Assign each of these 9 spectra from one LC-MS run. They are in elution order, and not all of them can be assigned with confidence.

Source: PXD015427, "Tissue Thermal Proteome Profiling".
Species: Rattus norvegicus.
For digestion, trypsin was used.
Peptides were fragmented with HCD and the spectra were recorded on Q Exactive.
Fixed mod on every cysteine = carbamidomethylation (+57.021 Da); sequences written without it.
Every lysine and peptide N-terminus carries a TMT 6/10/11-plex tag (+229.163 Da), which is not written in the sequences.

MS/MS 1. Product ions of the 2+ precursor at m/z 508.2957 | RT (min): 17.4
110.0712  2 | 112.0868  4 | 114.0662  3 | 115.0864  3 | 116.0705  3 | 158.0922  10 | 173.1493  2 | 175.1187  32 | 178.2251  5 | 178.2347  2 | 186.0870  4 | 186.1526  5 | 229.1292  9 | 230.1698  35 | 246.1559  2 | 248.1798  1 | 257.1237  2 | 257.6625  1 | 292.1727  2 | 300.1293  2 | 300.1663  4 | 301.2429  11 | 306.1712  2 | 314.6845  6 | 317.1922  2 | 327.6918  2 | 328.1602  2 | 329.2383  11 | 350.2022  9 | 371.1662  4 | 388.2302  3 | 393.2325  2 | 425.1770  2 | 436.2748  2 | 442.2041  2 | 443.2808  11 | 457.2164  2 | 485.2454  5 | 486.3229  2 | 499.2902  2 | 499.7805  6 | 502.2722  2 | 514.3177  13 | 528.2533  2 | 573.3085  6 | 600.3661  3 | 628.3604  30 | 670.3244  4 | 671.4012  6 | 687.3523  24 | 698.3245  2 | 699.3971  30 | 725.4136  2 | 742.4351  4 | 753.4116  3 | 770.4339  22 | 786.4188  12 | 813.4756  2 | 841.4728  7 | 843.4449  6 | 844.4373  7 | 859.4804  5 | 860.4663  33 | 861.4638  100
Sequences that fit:
* VNANAAAR, very strong, 99%
Mass error: -0.5 ppm | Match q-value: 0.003 | From protein: Long-chain-fatty-acid--CoA ligase ACSBG1 (Acsbg1, Q924N5) | Protein positions: 665-672
Peak labels: whole tag 230.17 | y1 175.12 | b5 699.40 | b4 628.36 | y7 687.35 | b6 770.43 | b3 514.32 | a1 301.24 | b1 329.24 | b2 443.28 | y1-NH3 158.09 | y2-NH3 229.13 | b7 841.47 | precursor-NH3++ 499.78 | a5 671.40 | y6 573.31 | y5-NH3 485.25 | y7-NH3 670.32 | int. NA 186.09 | a6 742.44 | int. NANA 371.17 | y3-NH3 300.17 | imm R-NH3 112.09 | b6-NH3 753.41 | a4 600.37 | y4 388.23 | int. ANA 257.12 | y2 246.16 | y5 502.27 | int. NAN 300.13 | a3 486.32 | precursor-H2O++ 499.29 | a7 813.48 | int. ANAA 328.16 | y3 317.19

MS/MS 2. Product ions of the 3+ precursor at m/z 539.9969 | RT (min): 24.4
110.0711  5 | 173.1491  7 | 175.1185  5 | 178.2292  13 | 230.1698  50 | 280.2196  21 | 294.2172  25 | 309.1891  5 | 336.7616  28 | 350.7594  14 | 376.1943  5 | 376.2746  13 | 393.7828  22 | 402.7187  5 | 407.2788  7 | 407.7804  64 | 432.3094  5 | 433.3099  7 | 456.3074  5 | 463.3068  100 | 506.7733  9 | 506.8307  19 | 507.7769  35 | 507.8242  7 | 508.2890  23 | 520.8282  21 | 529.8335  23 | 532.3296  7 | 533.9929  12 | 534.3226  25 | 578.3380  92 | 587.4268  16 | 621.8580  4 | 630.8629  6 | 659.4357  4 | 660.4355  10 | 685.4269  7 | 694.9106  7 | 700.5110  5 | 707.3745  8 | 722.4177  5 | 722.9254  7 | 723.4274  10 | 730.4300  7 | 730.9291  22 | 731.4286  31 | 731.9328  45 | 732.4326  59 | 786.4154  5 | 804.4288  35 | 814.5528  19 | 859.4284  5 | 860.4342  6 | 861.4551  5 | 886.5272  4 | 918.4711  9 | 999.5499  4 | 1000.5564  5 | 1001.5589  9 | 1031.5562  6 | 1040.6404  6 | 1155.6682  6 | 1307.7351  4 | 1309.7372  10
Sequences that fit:
* KINPEN[Deamidated]SK, very strong, 99%
Mass error: -1.1 ppm | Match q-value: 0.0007 | From protein: Nuclear migration protein nudC (Nudc, Q63525) | Protein positions: 269-276
Peak labels: y2 463.31 | y3 578.34 | b3++ 407.78 | whole tag 230.17 | y5 804.43 | b1++ 294.22 | precursor-NH3+++ 534.32 | b5++ 520.83 | b3 814.55 | b1 587.43 | b2++ 350.76 | y1 376.27 | precursor-H2O+++ 533.99 | y6 918.47 | y4 707.37 | y7 1031.56 | b6 1155.67 | b5 1040.64 | b2 700.51 | y5-H2O 786.42 | y5++ 402.72 | b4++ 456.31 | b7++ 621.86

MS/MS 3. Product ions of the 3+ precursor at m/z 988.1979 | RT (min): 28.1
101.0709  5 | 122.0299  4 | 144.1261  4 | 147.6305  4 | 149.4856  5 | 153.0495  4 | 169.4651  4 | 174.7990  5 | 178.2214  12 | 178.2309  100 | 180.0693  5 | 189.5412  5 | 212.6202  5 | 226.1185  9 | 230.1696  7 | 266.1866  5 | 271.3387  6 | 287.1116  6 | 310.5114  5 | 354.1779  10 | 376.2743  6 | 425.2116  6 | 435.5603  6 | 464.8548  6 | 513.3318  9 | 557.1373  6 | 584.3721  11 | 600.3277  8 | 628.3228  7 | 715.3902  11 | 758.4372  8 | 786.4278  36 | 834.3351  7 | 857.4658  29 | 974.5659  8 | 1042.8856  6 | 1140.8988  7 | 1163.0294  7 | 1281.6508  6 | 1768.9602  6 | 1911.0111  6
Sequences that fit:
* ASQQAAAPQQAAPGQPQQGSFVAHK picked at isotope +1, strong, 90%
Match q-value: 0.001
Peak labels: b6 786.43 | b7 857.47 | y3 584.37 | b5 715.39 | int. PQQ 354.18 | y2 513.33 | int. APG 226.12 | a6 758.44 | y7 974.57 | whole tag 230.17 | int. APQQ 425.21 | y1 376.27 | imm Q 101.07

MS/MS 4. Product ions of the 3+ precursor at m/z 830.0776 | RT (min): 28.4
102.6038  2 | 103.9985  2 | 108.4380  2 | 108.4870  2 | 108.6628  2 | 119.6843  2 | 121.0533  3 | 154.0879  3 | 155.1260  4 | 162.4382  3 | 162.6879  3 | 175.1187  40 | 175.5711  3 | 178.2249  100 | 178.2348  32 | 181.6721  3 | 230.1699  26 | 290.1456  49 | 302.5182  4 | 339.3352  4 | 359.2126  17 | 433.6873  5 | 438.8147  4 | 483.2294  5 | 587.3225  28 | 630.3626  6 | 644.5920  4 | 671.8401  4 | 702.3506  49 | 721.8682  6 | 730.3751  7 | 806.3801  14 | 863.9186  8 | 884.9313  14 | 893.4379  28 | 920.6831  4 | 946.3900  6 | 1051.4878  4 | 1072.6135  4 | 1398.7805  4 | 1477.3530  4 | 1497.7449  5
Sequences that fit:
* EIDDPNDRKPEEWDDR picked at isotope +1, strong, 90%
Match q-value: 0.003 | From protein: Calmegin (Clgn, D3ZFS2) | Protein positions: 266-281
Peak labels: y2 290.15 | b4 702.35 | y1 175.12 | y12++ 893.44 | b3 587.32 | whole tag 230.17 | b1 359.21 | y12-NH3++ 884.93 | y9++ 730.38 | y9-NH3++ 721.87 | y7 946.39 | int. PNDR 483.23

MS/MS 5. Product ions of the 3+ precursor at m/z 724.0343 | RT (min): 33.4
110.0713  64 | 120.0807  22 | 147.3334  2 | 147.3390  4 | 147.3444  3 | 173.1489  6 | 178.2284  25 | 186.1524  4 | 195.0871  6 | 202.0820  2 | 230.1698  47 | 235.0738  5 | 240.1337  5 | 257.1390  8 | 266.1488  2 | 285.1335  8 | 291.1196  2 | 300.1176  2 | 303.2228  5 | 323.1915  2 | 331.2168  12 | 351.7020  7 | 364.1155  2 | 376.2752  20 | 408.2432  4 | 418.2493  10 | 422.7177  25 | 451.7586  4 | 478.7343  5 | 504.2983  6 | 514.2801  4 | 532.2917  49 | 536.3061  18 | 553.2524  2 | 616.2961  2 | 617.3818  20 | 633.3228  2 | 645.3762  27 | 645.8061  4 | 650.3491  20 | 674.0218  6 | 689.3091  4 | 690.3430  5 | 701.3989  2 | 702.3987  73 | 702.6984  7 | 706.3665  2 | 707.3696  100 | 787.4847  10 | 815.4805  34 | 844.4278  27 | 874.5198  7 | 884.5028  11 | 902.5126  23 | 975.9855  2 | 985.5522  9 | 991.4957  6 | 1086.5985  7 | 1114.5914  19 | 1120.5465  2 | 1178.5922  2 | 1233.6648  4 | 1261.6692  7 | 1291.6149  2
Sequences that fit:
* TSNIGLSM[Oxidation]EFHGNCK picked at isotope +1, very strong, 99%
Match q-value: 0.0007 | From protein: Exportin-4 (Xpo4, A0ABK0LER7) | Protein positions: 298-312
Peak labels: y4 707.37 | b5 702.40 | imm H 110.07 | b3 532.29 | whole tag 230.17 | b6 815.48 | b4 645.38 | y5 844.43 | y5++ 422.72 | b7 902.51 | imm F 120.08 | a4 617.38 | y1 376.28 | y3 650.35 | b9-CH4SO 1114.59 | y2 536.31 | b1 331.22 | b7-H2O 884.50 | b2 418.25 | a6 787.48 | b8-CH4SO 985.55 | int. FH-CO 257.14 | int. FH 285.13 | b10-CH4SO 1261.67 | a7 874.52 | a3 504.30 | int. HG 195.09 | y6 991.50 | y4-NH3 690.34 | int. SM[Oxidation] 235.07 | a1 303.22 | b3-H2O 514.28 | y3-NH3 633.32 | int. SM[Oxidation]E 364.12 | b9 1178.59 | int. SN 202.08 | y7 1120.55

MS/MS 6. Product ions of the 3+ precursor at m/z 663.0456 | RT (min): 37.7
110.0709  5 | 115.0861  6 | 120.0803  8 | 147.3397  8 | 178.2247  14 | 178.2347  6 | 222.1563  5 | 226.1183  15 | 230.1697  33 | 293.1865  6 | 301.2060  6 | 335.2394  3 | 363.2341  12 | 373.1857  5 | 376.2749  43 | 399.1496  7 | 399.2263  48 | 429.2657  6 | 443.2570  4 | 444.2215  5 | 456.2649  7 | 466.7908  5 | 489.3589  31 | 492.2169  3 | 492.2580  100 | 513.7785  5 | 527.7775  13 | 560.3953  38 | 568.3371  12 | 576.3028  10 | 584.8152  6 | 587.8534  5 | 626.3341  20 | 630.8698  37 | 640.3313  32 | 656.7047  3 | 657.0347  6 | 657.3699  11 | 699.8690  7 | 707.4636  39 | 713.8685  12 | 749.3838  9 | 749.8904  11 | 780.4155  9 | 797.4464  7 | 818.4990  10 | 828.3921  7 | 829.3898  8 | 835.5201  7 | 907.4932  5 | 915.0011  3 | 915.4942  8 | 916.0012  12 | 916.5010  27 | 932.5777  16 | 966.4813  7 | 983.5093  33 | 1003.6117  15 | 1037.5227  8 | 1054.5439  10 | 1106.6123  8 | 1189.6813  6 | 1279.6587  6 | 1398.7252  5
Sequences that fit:
* AQRPDADAPQFALK picked at isotope +1, very strong, 99%
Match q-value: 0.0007 | From protein: Gametogenetin-binding protein 1 (Ggnbp1, Q5J2D6) | Protein positions: 238-251
Peak labels: b7++ 492.26 | b5++ 399.23 | y1 376.27 | y4 707.46 | y3 560.40 | b7 983.51 | whole tag 230.17 | b10++ 640.33 | y2 489.36 | y6 932.58 | y7 1003.61 | int. PQ 226.12 | b8++ 527.78 | b3-NH3 568.34 | b11++ 713.87 | precursor-NH3+++ isotope 657.37 | b12++ isotope 749.89 | b8 1054.54 | b9++ 576.30 | y5-NH3 818.50 | b5-NH3 780.42 | b12++ 749.38 | b8-NH3 1037.52 | imm F 120.08 | b7-NH3 966.48 | int. PDAD 399.15 | y5 835.52 | b5 797.45 | precursor-NH3+++ 657.03 | y9 1189.68 | b3++ 293.19 | b2 429.27 | b1 301.21 | b10 1279.66 | y6++ 466.79 | int. APQF 444.22 | int. PQF 373.19 | precursor-H2O+++ 656.70

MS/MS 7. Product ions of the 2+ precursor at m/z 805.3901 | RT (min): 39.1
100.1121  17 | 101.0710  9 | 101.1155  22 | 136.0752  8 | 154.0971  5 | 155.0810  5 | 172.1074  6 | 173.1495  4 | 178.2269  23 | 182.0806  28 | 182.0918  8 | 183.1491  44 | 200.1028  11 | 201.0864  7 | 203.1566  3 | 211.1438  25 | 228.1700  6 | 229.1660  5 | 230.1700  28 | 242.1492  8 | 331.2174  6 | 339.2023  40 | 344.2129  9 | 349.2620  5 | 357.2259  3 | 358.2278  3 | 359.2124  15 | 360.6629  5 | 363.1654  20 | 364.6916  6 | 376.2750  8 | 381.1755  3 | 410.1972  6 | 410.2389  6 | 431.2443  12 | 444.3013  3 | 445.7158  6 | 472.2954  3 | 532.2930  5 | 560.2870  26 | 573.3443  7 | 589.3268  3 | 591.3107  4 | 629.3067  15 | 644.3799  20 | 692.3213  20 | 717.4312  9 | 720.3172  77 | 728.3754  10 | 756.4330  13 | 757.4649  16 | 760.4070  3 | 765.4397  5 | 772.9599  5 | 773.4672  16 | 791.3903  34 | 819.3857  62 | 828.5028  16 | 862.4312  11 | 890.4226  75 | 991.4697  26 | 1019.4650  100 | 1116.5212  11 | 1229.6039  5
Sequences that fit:
* NSECVAEPIQAY, very strong, 99%
Mass error: -0.0 ppm | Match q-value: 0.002 | From protein: Xaa-Pro aminopeptidase 1 (Xpnpep1, O54975) | Protein positions: 19-30
Peak labels: b7 1019.47 | b4 720.32 | b6 890.42 | b5 819.39 | int. PI-CO 183.15 | int. PIQ 339.20 | y7 791.39 | y1 182.08 | whole tag 230.17 | a7 991.47 | b3 560.29 | int. PI 211.14 | a4 692.32 | y3-H2O 363.17 | b2 431.24 | b8 1116.52 | int. QA 200.10 | a6 862.43 | imm Q 101.07 | b1 344.21 | int. IQ 242.15 | imm Y 136.08 | int. AE 201.09 | int. QA-CO 172.11 | int. PIQA 410.24 | b9 1229.60 | a3 532.29 | y5 591.31 | y3 381.18

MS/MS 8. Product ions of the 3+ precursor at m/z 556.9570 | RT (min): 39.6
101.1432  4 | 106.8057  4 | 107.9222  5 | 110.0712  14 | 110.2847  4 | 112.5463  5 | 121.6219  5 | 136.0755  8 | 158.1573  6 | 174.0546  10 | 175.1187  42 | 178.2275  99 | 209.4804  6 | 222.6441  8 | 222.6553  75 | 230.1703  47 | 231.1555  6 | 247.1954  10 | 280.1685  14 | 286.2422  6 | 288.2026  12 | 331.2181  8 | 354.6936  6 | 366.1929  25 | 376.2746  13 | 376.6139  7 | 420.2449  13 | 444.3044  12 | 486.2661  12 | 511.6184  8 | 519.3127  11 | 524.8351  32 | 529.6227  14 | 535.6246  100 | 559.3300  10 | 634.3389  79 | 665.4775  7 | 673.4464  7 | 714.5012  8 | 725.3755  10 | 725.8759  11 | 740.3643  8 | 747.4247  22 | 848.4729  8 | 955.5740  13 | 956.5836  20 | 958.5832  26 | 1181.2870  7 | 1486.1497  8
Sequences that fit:
* W[Trp->Kynurenin]VDLTM[Oxidation]DDIRR, strong, 90%
Mass error: -0.7 ppm | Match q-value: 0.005 | From protein: Phosphatidylinositol transfer protein alpha isoform (Pitpna, P16446) | Protein positions: 236-246
Peak labels: precursor-CH4SO+++ 535.62 | b3 634.34 | y3++ 222.66 | whole tag 230.17 | y1 175.12 | b4 747.42 | y4++ 280.17 | b1 420.24 | y3 444.30 | b2 519.31 | y4 559.33 | b5 848.47 | y2 331.22

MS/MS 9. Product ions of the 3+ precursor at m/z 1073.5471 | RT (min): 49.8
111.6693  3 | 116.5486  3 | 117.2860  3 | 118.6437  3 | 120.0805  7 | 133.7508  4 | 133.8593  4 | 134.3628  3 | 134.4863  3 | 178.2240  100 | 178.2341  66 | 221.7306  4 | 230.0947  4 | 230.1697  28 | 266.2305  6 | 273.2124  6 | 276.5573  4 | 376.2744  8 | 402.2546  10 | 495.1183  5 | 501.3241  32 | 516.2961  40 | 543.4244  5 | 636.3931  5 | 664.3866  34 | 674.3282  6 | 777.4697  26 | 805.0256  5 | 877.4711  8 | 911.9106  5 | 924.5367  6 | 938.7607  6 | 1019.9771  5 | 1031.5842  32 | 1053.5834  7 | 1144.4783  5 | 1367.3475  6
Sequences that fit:
* ATVYIFENQACSM[Oxidation]PITDPCELRK picked at isotope +1, moderate, 80%
* ATVYIFENQACSMP[Oxidation]ITDPCELRK picked at isotope +1, very weak, 10%
Too few site-determining ions to place the modification firmly.
From protein: Spermatogenesis-associated protein 20 (Spata20, Q6T393) | Protein positions: 763-785
Peak labels, assuming the first: y6++ 516.30 | b4 664.39 | y6 1031.58 | b3 501.32 | whole tag 230.17 | b5 777.47 | b2 402.25 | y1 376.27 | b7 1053.58 | imm F 120.08 | b6 924.54 | a1 273.21 | a4 636.39